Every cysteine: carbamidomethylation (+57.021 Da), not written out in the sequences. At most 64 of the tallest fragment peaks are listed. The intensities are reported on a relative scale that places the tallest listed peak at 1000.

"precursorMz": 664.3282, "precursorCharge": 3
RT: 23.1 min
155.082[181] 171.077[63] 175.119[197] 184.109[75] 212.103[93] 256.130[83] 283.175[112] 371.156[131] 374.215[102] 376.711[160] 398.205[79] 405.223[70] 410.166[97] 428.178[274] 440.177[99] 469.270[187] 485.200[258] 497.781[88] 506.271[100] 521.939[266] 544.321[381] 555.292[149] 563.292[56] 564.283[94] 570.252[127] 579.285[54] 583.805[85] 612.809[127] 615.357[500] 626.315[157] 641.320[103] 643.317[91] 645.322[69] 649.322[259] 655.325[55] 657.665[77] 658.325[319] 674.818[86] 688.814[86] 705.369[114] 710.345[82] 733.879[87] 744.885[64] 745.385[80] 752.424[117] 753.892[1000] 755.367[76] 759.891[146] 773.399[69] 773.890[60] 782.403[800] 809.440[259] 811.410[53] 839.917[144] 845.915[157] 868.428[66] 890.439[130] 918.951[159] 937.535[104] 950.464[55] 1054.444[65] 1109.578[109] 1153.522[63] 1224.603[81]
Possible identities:
* GPTGDPGKN(+0.98)GDKGHAGLAGARG (60%)
* GPTGDPGKN(+0.98)GDGKHAGLAGARG (35%)
Two adjacent residues could be the other way round.
Labelled peaks (top candidate):
y(6) 544.321
y(9) 809.440
y(9)^2 405.223
y(11)^2 497.781
y(12) 1109.578
y(12)^2 555.292
y(13)^2 583.805
y(14)^2 641.320
y(15)^2 705.369
y(16)^2 733.879
y(17)^2 782.403
y(18)^2 839.917
y(19)^2 868.428
y(19)^3 579.285
y(20)^2 918.951
y(21)^3 645.322
b(2) 155.082
b(3) 256.130
b(5) 428.178
b(8) 710.345
y(17)-18^2 773.399
y(17)-17^2 773.890
b(5)-18 410.166
parent-18^3 658.325
internal PGK 283.175
internal PTGD 371.156
internal DPGK 398.205
internal PGKN(+0.98)GD 570.252

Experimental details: Sample organism: Homo sapiens. Conditions of this sample: material: lung tissue; clinical group: lung adenocarcinoma tumor; method: nanoLC-MS/MS, Q Exactive Plus, data-dependent, label-free. Peptide fragmentation: HCD.